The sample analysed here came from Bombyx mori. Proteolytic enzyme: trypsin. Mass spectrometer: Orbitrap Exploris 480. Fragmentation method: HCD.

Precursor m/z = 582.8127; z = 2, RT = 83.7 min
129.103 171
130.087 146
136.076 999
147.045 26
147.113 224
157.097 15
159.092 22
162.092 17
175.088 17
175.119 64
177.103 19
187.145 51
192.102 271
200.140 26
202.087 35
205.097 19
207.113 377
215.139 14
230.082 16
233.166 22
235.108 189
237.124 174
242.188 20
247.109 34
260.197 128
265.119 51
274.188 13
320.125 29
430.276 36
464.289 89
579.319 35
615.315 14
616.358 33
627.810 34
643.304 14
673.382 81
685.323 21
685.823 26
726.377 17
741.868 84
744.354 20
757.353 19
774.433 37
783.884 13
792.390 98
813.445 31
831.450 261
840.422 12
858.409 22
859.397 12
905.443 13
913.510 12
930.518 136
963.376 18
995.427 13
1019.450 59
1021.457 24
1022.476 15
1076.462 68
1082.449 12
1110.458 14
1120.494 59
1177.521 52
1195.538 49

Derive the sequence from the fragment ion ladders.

Precursor (2+) at m/z 582.8127: neutral mass 1163.611 Da.

y ions read from the C-terminal end; the starting point is water plus a proton (19.018):
y1 175.119: +156.101 = R
y2 274.188: +99.069 = V
y? 430.276: +156.088 = a mass that would fit R, or G + V
y? 616.358: +186.082 = W
y? 673.382: +57.024 = G
y? 774.433: +101.051 = T
y? 831.450: +57.017 = G
y? 930.518: +99.068 = V
Step from the final y ion to the whole peptide (MH+): 234.10 = a mass that would fit A + Y, or F + S, or H + P

Result: [gap 234.10]VGTGW[gap 156.088]VR, incomplete where a mass is shown.

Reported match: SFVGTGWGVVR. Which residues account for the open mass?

The gap of 234.10 is SF, calculated 234.100.
The gap of 156.088 is GV, calculated 156.090.
Its calculated mass is 1163.609 Da, and the precursor gives 1163.611.

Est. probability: 0.99
Assignments:
175.12 → y1 +R
274.19 → y2 +V
430.28 → y4 +GV
616.36 → y5 +W
673.38 → y6 +G
774.43 → y7 +T
831.45 → y8 +G
930.52 → y9 +V
235.11 → b2 +SF
813.45 → y8-18
207.11 → a2
159.09 → imm W
Apparently also in the isolation window: YTLDREENFDGFLK (3+, m/z 582.95): y1 147.11, y2 260.20, b2 265.12, y4 464.29, y5 579.32, y7 840.42, b8 1021.46